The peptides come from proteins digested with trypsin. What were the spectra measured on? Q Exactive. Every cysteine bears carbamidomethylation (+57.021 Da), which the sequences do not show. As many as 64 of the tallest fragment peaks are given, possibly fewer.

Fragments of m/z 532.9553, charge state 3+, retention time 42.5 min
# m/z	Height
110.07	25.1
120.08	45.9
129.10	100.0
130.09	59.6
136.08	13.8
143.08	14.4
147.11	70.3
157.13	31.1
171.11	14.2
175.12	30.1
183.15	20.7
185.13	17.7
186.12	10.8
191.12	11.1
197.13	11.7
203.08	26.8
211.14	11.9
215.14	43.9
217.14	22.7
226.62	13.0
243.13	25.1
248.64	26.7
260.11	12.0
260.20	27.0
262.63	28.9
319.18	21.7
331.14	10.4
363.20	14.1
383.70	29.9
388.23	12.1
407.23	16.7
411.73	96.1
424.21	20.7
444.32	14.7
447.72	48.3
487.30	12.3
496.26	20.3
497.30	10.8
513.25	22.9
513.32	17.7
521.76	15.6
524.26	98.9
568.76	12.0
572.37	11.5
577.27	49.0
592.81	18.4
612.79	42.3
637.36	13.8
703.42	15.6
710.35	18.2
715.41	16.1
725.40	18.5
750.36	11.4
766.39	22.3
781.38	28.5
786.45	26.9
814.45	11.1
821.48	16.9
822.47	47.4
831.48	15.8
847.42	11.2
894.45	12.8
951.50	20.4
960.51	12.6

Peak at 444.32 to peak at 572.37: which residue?
The observed gap, 128.05, agrees with the residue mass of glutamine (Q), 128.06.

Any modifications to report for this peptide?
Negative.

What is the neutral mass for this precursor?
The calculation (m/z − 1.00728) × 3 returns 1595.844 Da.

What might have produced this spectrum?
TREHLEQMQALLK
Match probability: 99%

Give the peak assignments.
110.07	imm. H
129.10	y(1)-H2O
130.09	y(1)-NH3
147.11	y(1)
260.20	y(2)
262.63	b(4)²⁺
319.18	b(5)²⁺
383.70	b(6)²⁺
444.32	y(4)
447.72	b(7)²⁺
496.26	a(4)
513.25	b(8)²⁺
524.26	b(4)
568.76	b(9)-NH3²⁺
572.37	y(5)
577.27	b(9)²⁺
612.79	b(10)²⁺
703.42	y(6)
766.39	b(6)
814.45	y(7)-NH3
831.48	y(7)
960.51	y(8)

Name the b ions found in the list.
b4, b5, b6, b7, b8, b9 and b10.

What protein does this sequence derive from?
Aminopeptidase (MXAN_6822, Q1CXD4), residues 798 to 810.

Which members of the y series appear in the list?
y1, y2, y4, y5, y6, y7 and y8.

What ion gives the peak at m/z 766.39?
m/z 766.39: b(6), the first 6 residues (TREHLE), charge 1+.